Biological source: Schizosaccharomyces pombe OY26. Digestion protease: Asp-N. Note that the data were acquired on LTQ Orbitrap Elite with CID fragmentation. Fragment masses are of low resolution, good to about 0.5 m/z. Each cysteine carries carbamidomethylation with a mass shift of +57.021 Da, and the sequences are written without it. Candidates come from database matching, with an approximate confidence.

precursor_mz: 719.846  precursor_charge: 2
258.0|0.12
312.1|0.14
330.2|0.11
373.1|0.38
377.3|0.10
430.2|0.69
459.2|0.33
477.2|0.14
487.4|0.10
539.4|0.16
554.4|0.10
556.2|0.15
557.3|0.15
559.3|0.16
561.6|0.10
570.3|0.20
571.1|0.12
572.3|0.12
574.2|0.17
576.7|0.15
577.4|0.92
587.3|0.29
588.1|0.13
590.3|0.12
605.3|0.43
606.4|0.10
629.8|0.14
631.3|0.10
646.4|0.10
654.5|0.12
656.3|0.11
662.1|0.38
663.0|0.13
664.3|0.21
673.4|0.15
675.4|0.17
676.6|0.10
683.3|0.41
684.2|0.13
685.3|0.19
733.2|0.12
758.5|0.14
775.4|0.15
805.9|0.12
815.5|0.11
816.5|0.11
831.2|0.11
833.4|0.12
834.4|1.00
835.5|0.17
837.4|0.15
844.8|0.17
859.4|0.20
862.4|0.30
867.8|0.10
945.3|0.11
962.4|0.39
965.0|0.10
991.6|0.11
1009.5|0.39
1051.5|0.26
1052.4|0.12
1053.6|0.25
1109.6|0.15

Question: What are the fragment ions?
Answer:
* 373.1 = y3+ +PQE
* 430.2 = y4+ +G
* 577.4 = y5+ +F
* 664.3 = y6+ +S
* 834.4 = y8+ +IG
* 962.4 = y9+ +Q
* 1109.6 = y10+ +F
* 330.2 = b3+ +DIT
* 477.2 = b4+ +F
* 605.3 = b5+ +Q
* 775.4 = b7+ +IG
* 862.4 = b8+ +S
* 1009.5 = b9+ +F
* 559.3 = y5-H2O+
* 312.1 = b3-H2O+
* 459.2 = b4-H2O+
* 587.3 = b5-H2O+
* 991.6 = b9-H2O+
* 588.1 = b5-H2O+ M+1
* 606.4 = b5+ M+1
* 835.5 = y8+ M+1

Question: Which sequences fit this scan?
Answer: DITFQIGSFGPQE (0.98)